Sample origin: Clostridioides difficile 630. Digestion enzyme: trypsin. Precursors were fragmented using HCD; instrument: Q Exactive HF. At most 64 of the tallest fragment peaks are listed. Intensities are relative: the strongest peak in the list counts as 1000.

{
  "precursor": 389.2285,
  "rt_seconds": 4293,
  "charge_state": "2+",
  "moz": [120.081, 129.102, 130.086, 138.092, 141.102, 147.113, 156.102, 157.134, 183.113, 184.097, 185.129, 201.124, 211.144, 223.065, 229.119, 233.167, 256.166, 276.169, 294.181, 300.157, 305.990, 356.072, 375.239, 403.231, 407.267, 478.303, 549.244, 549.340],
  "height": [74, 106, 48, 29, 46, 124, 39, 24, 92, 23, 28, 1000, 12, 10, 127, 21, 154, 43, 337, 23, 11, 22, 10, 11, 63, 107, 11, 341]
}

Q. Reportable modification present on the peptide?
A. None to report.

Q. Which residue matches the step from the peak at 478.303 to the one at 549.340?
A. The interval measures 71.037 and matches alanine (A), residue mass 71.037.

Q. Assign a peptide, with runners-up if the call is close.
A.
1. DLAAIFK	99%

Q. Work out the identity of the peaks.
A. {"120.08": "immonium F", "129.10": "y1-H2O", "130.09": "y1-NH3", "147.11": "y1", "157.13": "internal LA-CO", "185.13": "internal LA", "201.12": "a2", "229.12": "b2", "256.17": "internal LAA", "276.17": "y2-H2O", "294.18": "y2", "300.16": "b3", "407.27": "y3", "478.30": "y4", "549.34": "y5"}

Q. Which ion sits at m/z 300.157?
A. m/z 300.157: b3, the first 3 residues (DLA), charge 1+.